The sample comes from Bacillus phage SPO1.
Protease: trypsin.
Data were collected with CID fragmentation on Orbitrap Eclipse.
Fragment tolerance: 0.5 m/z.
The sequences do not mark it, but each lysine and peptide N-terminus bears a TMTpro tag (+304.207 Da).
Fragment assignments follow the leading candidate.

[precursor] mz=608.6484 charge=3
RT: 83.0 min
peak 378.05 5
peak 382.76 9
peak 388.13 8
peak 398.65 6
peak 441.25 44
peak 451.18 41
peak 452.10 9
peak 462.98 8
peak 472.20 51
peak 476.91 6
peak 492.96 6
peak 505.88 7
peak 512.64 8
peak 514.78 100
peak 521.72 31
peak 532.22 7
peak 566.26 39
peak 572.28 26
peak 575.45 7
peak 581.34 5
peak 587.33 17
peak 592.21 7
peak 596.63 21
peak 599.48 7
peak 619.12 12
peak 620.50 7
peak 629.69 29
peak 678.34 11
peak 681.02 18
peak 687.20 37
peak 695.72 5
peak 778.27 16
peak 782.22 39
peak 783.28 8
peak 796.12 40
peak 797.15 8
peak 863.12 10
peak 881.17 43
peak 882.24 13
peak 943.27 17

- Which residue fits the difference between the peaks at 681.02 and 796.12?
  Gap: 115.10 | Match: aspartate (D) | Residue mass: 115.03

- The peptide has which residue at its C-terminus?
  Lysine (K).

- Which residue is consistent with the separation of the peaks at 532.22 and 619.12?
  The match is serine (S): gap 86.90, residue mass 87.03.

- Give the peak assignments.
  y1 (451.18), y2 (566.26), y3 (681.02), y4 (796.12), y4²⁺ (398.65), y5 (943.27), y5²⁺ (472.20), y6²⁺ (521.72), b2 (532.22), b3 (619.12), b4 (782.22), b5 (881.17), b5²⁺ (441.25), b6²⁺ (514.78), b7²⁺ (572.28), b8²⁺ (629.69), b9²⁺ (687.20), y4-H2O (778.27), y5-H2O²⁺ (462.98), y6-H2O²⁺ (512.64), b8-H2O²⁺ (620.50), b9-H2O²⁺ (678.34), y1 13C (452.10), b4 13C (783.28), y4 13C (797.15), b5 13C (882.24)

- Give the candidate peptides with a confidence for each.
  NLSYVM(ox)DDDK
Certainty: 99%

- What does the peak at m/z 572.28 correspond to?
  m/z 572.28 corresponds to b7²⁺, i.e. the first 7 residues (NLSYVMD), charge 2+.